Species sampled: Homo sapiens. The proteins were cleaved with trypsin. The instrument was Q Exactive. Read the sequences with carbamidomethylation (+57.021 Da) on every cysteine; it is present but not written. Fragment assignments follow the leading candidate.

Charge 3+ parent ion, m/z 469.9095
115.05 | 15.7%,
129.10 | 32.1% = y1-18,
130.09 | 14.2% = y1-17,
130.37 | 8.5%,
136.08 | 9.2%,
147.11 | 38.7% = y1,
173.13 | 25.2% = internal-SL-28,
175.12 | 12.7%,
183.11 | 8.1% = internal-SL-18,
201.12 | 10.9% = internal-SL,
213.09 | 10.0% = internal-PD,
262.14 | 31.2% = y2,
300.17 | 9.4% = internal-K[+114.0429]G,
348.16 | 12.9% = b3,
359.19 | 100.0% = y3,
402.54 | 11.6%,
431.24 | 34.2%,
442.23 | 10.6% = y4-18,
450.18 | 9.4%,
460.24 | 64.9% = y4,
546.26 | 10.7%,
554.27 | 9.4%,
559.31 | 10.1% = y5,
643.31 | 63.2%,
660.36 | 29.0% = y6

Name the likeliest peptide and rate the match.
M[+15.9949]SLK[+114.0429]GTTVTPDK
Match probability: 0.99
Other possibilities: -

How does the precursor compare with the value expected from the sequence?
The m/z calculates to 469.9098, so the error is -0.6 ppm.